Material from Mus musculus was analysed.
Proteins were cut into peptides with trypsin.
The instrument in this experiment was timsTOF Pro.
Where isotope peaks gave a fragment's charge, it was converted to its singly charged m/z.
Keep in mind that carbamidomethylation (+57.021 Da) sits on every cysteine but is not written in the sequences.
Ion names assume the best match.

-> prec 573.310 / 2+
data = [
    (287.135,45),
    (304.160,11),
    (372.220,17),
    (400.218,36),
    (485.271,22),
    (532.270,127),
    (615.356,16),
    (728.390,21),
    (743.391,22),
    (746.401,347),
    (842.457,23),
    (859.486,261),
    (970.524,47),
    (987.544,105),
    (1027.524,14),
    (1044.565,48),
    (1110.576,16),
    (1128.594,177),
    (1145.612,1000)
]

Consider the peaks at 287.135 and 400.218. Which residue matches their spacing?
The observed gap, 113.083, agrees with the residue mass of leucine or isoleucine (L/I), 113.084.

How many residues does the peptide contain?
The peptide has 9 residues.

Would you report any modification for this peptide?
Yes. The peptide carries the following: hydroxyisobutyrylation on K5.

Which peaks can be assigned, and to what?
- b3, 287.135
- y2, 304.160
- a4, 372.220
- b4, 400.218
- y7-H2O^2, 485.271
- y4, 532.270
- y5-H2O, 728.390
- b6, 743.391
- y5, 746.401
- b7, 842.457
- y6, 859.486
- y7-NH3, 970.524
- y7, 987.544
- y8, 1044.565
- prec, 1145.612

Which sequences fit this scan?
TGQIK(+86.04)EVER - 0.90

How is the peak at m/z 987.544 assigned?
Ion y7 is the peak at m/z 987.544: the last 7 residues (QIKEVER), charge 1+.

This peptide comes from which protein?
Clathrin heavy chain 1 (Cltc, Q68FD5), residues 738 to 746 (other genes whose proteins hold it: 1).

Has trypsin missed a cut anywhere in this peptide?
The peptide contains none.